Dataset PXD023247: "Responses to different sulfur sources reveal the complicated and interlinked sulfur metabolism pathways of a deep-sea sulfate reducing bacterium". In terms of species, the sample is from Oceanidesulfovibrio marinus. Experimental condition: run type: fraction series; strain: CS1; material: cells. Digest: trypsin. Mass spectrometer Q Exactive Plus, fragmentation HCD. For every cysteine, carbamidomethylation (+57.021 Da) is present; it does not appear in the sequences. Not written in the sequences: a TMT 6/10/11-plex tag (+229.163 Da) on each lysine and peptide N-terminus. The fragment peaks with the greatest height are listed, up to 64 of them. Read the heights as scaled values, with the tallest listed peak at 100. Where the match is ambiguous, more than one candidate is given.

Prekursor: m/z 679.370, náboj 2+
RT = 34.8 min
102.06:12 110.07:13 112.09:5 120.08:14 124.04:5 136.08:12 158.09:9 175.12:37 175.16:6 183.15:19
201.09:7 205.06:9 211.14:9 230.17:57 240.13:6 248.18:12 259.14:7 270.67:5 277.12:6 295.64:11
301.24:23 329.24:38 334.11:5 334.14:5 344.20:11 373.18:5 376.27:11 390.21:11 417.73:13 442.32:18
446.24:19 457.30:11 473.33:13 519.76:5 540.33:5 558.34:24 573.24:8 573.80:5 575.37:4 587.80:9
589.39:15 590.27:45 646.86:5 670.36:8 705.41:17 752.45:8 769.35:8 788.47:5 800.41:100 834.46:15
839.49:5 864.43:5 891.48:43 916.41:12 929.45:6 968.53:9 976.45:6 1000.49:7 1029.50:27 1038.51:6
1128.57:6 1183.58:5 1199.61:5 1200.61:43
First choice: VLFYSENTR - 0.99
Modified residues: only the fixed ones | Chemical formula: C59[13C]4H97N14[15N]O18 | Share of listed intensity explained: 37% | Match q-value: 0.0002 | Observed mass: 1356.725 Da | Order not fixed by the main ion series: N7-T8
Annotated peaks:
  102.06 immonium E
  112.09 immonium R-NH3
  120.08 immonium F
  136.08 immonium Y
  158.09 y1-NH3
  175.12 y1
  230.17 cleaved tag
  259.14 y2-NH3
  301.24 a1
  329.24 b1
  373.18 y3-NH3
  390.21 y3
  442.32 b2
  589.39 b3
  670.36 precursor-H2O^2+
  752.45 b4
  769.35 y6
  839.49 b5
  916.41 y7
  968.53 b6
  1029.50 y8
Another precursor seems to contribute: NITFEGM[Oxidation]AEPLPSCAR (3+, m/z 680.00): b2 457.30, b3 558.34, y5 590.27, b4 705.41, y7 800.41, b5 834.46, b6 891.48, y8 929.45, y9 1000.49, b7 1038.51